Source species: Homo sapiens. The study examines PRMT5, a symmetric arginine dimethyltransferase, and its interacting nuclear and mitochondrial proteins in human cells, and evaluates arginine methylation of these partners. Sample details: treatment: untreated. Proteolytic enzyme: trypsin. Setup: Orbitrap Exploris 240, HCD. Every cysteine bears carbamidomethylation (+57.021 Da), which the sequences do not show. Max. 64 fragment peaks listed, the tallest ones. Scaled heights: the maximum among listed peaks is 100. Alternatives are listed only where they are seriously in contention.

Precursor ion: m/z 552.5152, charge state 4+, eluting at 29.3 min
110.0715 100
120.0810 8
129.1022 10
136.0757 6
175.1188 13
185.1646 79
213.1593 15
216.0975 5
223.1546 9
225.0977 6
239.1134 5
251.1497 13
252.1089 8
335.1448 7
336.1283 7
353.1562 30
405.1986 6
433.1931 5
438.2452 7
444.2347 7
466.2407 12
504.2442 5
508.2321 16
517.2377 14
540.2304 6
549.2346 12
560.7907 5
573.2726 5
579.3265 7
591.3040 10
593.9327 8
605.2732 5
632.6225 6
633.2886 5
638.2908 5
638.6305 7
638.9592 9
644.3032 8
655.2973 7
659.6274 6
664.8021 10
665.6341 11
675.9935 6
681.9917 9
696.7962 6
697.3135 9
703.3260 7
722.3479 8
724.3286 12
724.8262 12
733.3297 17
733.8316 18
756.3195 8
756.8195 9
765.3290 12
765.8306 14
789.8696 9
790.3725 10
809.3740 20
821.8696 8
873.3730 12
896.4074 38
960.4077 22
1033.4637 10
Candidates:
1) VLTNHIHTGHHSSMFWM(+15.99)R - 98%
Modified residues: oxidation on M17
Chemical formula: C97H143N31O25S2
Calculated monoisotopic mass: 2206.0313 Da
Error: +0.2 ppm
Matched intensity: 79%
Observed mass: 2206.032 Da
Order not shown by the fragments: T3-N4, T8-H10, S13-M14, W16-M17
Ion assignments:
immonium H: 110.0715
immonium F: 120.0810
y1: 175.1188
a2: 185.1646
b2: 213.1593
internal TN: 216.0975
internal HI-CO: 223.1546
internal HS: 225.0977
internal HT: 239.1134
internal HI: 251.1497
internal NH: 252.1089
internal TNH-H2O: 335.1448
internal TNH: 353.1562
internal HTGH: 433.1931
y3-CH4SO: 444.2347
internal LTNH: 466.2407
y3: 508.2321
y8-CH4SO^2: 517.2377
y8-H2O^2: 540.2304
y8^2: 549.2346
y4-CH4SO: 591.3040
y14^3: 593.9327
y4: 655.2973
y11-CH4SO^2: 664.8021
y16^3: 665.6341
y11^2: 696.7962
y17^3: 703.3260
y12-CH4SO^2: 733.3297
y12-CH4SO^2 M+1: 733.8316
y12-H2O^2: 756.3195
y12-NH3^2: 756.8195
y12^2: 765.3290
y12^2 M+1: 765.8306
y13-CH4SO^2: 789.8696
y13-CH4SO^2 M+1: 790.3725
y6-CH4SO: 809.3740
y13^2: 821.8696
y6: 873.3730
y7-CH4SO: 896.4074
y7: 960.4077
y8-CH4SO: 1033.4637